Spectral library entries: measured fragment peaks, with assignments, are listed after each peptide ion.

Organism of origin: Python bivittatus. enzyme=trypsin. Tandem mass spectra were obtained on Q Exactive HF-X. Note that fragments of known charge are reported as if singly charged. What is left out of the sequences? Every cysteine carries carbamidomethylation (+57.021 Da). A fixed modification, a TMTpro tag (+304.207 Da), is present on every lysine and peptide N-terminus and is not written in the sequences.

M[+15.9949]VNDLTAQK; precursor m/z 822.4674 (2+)
{110.072, 1%}
{173.150, 1%}
{175.119, 1%}
{230.170, 16%}
{232.177, 1%}
{233.180, 2%}
{276.216, 4%}
{305.214, 9%} tag ion
{323.225, 1%}
{360.257, 2%}
{388.252, 6%}
{388.288, 3%}
{433.309, 7%} y1-H2O
{451.320, 18%} y1
{452.250, 7%} b1
{487.320, 4%} b2-CH4SO
{523.324, 1%} a2
{551.320, 2%} b2
{562.352, 2%} y2-NH3
{579.379, 9%} y2
{601.363, 3%} b3-CH4SO
{650.416, 12%} y3
{663.328, 2%}
{716.390, 14%} b4-CH4SO
{751.464, 10%} y4
{780.388, 7%} b4
{805.476, 2%}
{813.463, 1%} parent-H2O²⁺
{813.957, 2%} parent-NH3²⁺
{829.473, 6%} b5-CH4SO
{864.547, 12%} y5
{893.473, 4%} b5
{912.510, 1%}
{930.522, 7%} b6-CH4SO
{979.574, 4%} y6
{983.545, 2%}
{994.520, 4%} b6
{1001.560, 5%} b7-CH4SO
{1033.587, 3%}
{1065.556, 2%} b7
{1093.617, 6%} y7
{1104.583, 1%}
{1129.617, 7%} b8-CH4SO
{1147.629, 2%}
{1192.687, 5%} y8
{1193.606, 3%} b8
{1195.646, 1%}
{1275.726, 3%}
{1339.717, 1%}
{1350.767, 5%}
{1406.788, 11%}
{1414.765, 2%}
{1423.808, 75%}
{1451.793, 1%}
{1470.791, 5%}
{1482.797, 6%}
{1487.809, 28%}
{1508.893, 4%}
{1534.905, 1%}
{1537.881, 3%}
{1561.906, 9%}
{1579.930, 100%}
{1627.900, 4%}
{1643.929, 50%} parent
Certainty: 99%

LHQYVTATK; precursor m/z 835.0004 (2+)
{110.072, 5%} immonium H
{155.093, 2%}
{175.119, 2%}
{179.170, 1%}
{210.095, 2%}
{230.170, 13%}
{232.177, 3%}
{233.180, 6%}
{248.194, 1%}
{249.098, 2%}
{266.125, 5%} internal HQ
{304.231, 2%}
{305.214, 14%} tag ion
{323.225, 3%}
{388.288, 3%}
{390.304, 14%} a1
{418.298, 39%} b1
{429.188, 2%} internal HQY
{451.320, 16%} y1
{527.363, 8%} a2
{528.258, 2%} internal HQYV
{552.368, 15%} y2
{555.358, 23%} b2
{572.385, 5%}
{623.405, 13%} y3
{655.421, 4%} a3
{683.416, 24%} b3
{700.342, 2%}
{706.441, 2%} y4-H2O
{724.453, 26%} y4
{727.348, 2%}
{790.424, 2%}
{818.485, 6%} a4
{823.521, 15%} y5
{830.463, 2%}
{846.480, 23%} b4
{917.553, 4%} a5
{945.548, 20%} b5
{986.584, 20%} y6
{1002.571, 1%}
{1008.544, 1%}
{1028.585, 6%} b6-H2O
{1046.597, 8%} b6
{1091.563, 3%}
{1094.575, 1%}
{1097.622, 4%} y7-NH3
{1099.621, 5%} b7-H2O
{1114.644, 10%} y7
{1117.633, 8%} b7
{1200.670, 4%} b8-H2O
{1216.664, 2%}
{1218.679, 4%} b8
{1236.689, 1%}
{1251.702, 20%} y8
{1364.784, 4%}
{1436.817, 3%}
{1439.830, 5%}
{1490.834, 7%}
{1494.849, 9%}
{1507.855, 38%}
{1512.870, 61%}
{1624.968, 2%}
{1650.975, 9%}
{1668.992, 100%} parent
Certainty: 99%

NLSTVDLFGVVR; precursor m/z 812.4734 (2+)
{110.072, 4%}
{120.081, 4%} immonium F
{136.076, 4%}
{158.093, 1%} y1-NH3
{175.119, 12%} y1
{230.170, 5%}
{233.180, 2%}
{257.161, 2%} y2-NH3
{274.188, 1%} y2
{305.214, 4%} tag ion
{323.225, 4%}
{388.288, 1%}
{391.263, 1%} a1
{419.257, 8%} b1
{430.277, 2%} y4
{451.320, 3%}
{504.347, 1%} a2
{532.341, 4%} b2
{577.345, 2%} y5
{619.373, 3%} b3
{690.429, 34%} y6
{720.422, 3%} b4
{779.441, 1%}
{790.455, 1%}
{801.478, 2%} b5-H2O
{819.489, 2%} b5
{904.524, 2%} y8
{916.500, 2%} b6-H2O
{934.516, 14%} b6
{1005.573, 3%} y9
{1047.599, 5%} b7
{1092.604, 7%} y10
{1194.669, 1%} b8
{1205.690, 5%} y11
{1251.690, 3%} b9
{1319.731, 3%}
{1350.757, 2%} b10
{1391.766, 2%}
{1394.777, 4%}
{1423.784, 2%}
{1445.778, 4%}
{1446.701, 3%}
{1449.793, 13%}
{1462.801, 37%}
{1467.817, 82%}
{1492.799, 2%}
{1495.813, 4%}
{1605.915, 6%}
{1608.904, 2%}
{1623.938, 100%} parent
Certainty: 99%